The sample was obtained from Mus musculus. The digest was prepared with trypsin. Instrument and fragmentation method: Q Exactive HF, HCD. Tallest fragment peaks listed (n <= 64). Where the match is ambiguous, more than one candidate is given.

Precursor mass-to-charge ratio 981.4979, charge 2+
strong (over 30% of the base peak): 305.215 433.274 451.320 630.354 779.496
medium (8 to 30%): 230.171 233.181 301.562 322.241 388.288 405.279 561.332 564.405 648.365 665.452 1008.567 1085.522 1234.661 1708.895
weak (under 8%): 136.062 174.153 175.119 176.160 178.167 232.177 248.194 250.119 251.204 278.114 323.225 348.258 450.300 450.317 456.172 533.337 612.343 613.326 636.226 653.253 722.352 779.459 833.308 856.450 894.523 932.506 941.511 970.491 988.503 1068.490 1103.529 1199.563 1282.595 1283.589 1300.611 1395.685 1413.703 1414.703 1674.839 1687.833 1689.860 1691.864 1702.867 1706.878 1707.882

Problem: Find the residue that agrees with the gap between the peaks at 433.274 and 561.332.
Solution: The match is glutamine (Q): gap 128.058, residue mass 128.059.

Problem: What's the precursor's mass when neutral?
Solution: First m/z − 1.00728, then × 2: 1960.981 Da.

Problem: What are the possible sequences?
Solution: (tmtpro)-QQS(ph)PENDNTIK(tmtpro)
Probability: 99%
Competing matches: none

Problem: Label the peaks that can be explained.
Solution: 305.215 intact tag, 405.279 a1, 433.274 b1, 451.320 y1, 456.172 int(PEND), 533.337 a2, 561.332 b2, 564.405 y2, 630.354 b3-H3PO4, 665.452 y3, 779.496 y4, 856.450 b5-H3PO4, 894.523 y5, 932.506 prec-H3PO4++, 970.491 b6-H3PO4, 1008.567 y6, 1085.522 b7-H3PO4, 1199.563 b8-H3PO4, 1234.661 y8, 1300.611 b9-H3PO4, 1413.703 b10-H3PO4

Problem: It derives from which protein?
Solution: Protein unc-79 homolog (Unc79, Q0KK59), residues 1253 to 1263.

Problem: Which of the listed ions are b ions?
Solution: b1 and b2.

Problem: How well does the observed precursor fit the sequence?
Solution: The calculated value is m/z 981.4949, and the resulting error is +3.1 ppm.

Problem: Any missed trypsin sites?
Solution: Missed sites: 0.